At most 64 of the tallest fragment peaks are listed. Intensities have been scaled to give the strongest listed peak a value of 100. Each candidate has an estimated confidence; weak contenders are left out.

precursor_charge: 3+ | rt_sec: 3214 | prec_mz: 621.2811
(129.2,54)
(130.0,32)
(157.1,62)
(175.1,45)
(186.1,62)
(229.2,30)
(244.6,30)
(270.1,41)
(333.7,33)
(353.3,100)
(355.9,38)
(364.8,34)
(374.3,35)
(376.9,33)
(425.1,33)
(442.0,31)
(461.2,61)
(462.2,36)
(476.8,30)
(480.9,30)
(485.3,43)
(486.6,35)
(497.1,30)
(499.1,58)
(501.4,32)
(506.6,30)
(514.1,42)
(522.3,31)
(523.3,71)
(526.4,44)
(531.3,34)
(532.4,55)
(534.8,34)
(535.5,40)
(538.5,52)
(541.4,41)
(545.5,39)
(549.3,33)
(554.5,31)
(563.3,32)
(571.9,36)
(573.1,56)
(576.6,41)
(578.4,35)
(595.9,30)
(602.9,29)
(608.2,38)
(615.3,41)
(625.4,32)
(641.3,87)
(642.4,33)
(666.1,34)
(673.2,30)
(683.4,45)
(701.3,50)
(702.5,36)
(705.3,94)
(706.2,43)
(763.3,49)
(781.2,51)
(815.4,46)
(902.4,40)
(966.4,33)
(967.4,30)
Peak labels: y1 +R (175.1); y3 +AQ (374.3); y4 +S (461.2); y5 +M(ox) (608.2); y6 +P (705.3); y9 +SSS (966.4); y10++ +P (532.4); b2 +RL (270.1); a1 (129.2); b13++ or b7-H3PO4 (701.3); y6 M+1 (706.2)
Putative peptide: RLSTSSS(ph)PSSSPM(ox)SAQR - unlikely; or RLS(ph)TSSSPSSSPM(ox)SAQR - unlikely; or RLSTS(ph)SSPSSSPM(ox)SAQR - unlikely; or RLSTSS(ph)SPSSSPM(ox)SAQR - unlikely
Protein's organism: Saccharomyces cerevisiae

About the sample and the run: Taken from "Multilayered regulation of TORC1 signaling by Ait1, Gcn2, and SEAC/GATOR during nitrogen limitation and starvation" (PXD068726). Organism(s): Saccharomyces cerevisiae. Proteins were digested with trypsin. Mass spectrometer used: Orbitrap Fusion Lumos. Fragment m/z values are accurate only to about 0.5.